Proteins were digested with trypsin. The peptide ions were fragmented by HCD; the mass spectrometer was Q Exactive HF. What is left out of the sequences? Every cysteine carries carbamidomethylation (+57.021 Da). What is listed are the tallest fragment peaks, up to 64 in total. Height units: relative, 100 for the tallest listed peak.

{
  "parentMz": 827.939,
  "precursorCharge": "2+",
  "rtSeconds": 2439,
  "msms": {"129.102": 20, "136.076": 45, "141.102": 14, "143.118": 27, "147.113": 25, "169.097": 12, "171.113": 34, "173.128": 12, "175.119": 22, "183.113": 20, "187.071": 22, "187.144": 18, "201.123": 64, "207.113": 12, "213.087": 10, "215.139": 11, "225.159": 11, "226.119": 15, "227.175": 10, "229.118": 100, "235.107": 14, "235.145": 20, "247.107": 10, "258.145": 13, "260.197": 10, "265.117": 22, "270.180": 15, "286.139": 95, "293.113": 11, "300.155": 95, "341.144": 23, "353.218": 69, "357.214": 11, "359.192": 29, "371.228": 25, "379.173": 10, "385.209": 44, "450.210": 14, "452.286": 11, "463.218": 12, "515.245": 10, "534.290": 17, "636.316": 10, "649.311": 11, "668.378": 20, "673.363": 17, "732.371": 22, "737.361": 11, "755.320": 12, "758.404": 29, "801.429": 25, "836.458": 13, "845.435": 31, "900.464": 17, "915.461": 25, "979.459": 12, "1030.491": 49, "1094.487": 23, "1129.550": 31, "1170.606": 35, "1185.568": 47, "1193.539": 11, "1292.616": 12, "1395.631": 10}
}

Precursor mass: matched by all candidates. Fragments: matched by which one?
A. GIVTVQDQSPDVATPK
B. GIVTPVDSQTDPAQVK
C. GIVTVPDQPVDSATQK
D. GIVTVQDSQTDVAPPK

GIVTVPDQPVDSATQK (C). The b and y ions that match come to 5 for A, 5 for B, 8 for C and 5 for D.

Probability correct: 0.99
Identified fragments:
353.218 b4-H2O
1185.568 y11
171.113 b2
845.435 y8
359.192 y3-NH3
143.118 a2
147.113 y1
371.228 b4
341.144 int(PDQ)
129.102 y1-H2O
534.290 y5
270.180 b3
258.145 y2-NH3
452.286 b5-H2O
649.311 y6